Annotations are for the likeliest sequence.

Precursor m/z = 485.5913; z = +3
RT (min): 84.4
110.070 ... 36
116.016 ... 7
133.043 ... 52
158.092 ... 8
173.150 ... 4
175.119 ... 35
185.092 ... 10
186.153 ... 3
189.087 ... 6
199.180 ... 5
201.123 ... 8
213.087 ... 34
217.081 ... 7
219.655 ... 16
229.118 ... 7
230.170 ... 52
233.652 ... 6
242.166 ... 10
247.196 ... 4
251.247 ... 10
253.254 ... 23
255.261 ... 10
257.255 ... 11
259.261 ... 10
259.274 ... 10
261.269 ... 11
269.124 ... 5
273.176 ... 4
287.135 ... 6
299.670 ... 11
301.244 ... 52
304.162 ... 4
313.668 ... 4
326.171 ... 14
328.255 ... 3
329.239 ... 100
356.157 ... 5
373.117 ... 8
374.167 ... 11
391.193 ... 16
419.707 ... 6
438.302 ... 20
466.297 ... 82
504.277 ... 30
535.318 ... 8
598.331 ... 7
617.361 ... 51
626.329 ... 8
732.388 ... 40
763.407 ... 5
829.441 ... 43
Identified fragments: 175.119: y1 | 304.162: y2 | 391.193: y3 | 504.277: y4 | 617.361: y5 | 732.388: y6 | 829.441: y7 | 329.239: b1 | 466.297: b2 | 233.652: b2^2 | 626.329: b3 | 313.668: b3^2 | 419.707: b5^2 | 158.092: y1-NH3 | 287.135: y2-NH3 | 374.167: y3-NH3 | 301.244: a1 | 438.302: a2 | 598.331: a3 | 185.092: internal-PD-CO | 189.087: internal-SE-CO | 201.123: internal-LS | 213.087: internal-PD | 217.081: internal-SE | 229.118: internal-DL | 326.171: internal-PDL | 373.117: internal-C[+57.0215]PD | 110.070: imm. H | 133.043: imm. C(cam) | 230.170: intact tag
Candidate: [+229.1629]-VHC[+57.0215]PDLLSER (confidence 99%)
PTMs: a TMT 6/10/11-plex tag on the N-terminus and carbamidomethylation on C3; Theoretical neutral mass: 1453.7550 Da; Precursor mass error: -2.0 ppm; Explained intensity: 81%; Bonds covered: 9 of 9; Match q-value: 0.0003; Measured neutral mass: 1453.752 Da

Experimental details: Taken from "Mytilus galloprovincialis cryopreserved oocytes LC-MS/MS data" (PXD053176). Organism(s): Mytilus galloprovincialis. Experimental condition: material: oocytes; multiplexed conditions: seawater control, DMSO 1.5 M, ethylene glycol 1.5 M, each cryoprotectant with flash freezing or monitored slow freezing; fraction: 3. Digestion of the proteins employed trypsin. Recorded on LTQ Orbitrap Elite.